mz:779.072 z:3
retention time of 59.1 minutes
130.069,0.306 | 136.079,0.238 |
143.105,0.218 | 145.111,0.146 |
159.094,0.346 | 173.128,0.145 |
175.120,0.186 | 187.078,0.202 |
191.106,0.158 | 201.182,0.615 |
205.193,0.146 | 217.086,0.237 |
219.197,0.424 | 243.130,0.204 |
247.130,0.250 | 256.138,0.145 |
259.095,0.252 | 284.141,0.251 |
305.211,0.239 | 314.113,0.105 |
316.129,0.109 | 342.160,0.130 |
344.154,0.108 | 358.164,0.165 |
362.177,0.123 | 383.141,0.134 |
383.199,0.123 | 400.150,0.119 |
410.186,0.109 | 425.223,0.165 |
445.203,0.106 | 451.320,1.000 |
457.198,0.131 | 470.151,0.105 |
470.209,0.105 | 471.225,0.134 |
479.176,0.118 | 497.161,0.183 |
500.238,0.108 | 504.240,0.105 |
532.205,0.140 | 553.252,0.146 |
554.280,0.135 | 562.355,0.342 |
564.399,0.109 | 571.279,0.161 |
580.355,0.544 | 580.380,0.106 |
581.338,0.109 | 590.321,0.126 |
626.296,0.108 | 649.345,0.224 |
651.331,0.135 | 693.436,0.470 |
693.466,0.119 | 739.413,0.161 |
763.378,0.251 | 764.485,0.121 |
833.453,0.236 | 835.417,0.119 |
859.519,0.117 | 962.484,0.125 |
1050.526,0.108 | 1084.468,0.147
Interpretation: TDNSNPWWTLLENAIEK[iTRAQ8plex], high
Modified residues: an iTRAQ 8-plex tag on K17 | Elemental formula: C98[13C]7H159N26[15N]O33 | Calculated monoisotopic mass: 2334.1799 Da | Explained intensity: 28% | Cleavages seen: 6 of 16 | Precursor neutral mass: 2334.194 Da
Assigned peaks: 451.320 -> y1, 580.355 -> y2, 693.436 -> y3, 764.485 -> y4, 217.086 -> b2, 532.205 -> b5, 562.355 -> y2-H2O, 400.150 -> b4-H2O, 1084.468 -> b9-H2O, 316.129 -> int NSN, 159.094 -> immonium W

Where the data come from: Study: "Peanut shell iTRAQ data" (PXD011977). The analysed material came from Arachis hypogaea. Cleavage enzyme: trypsin. What were the spectra measured on? TripleTOF 5600.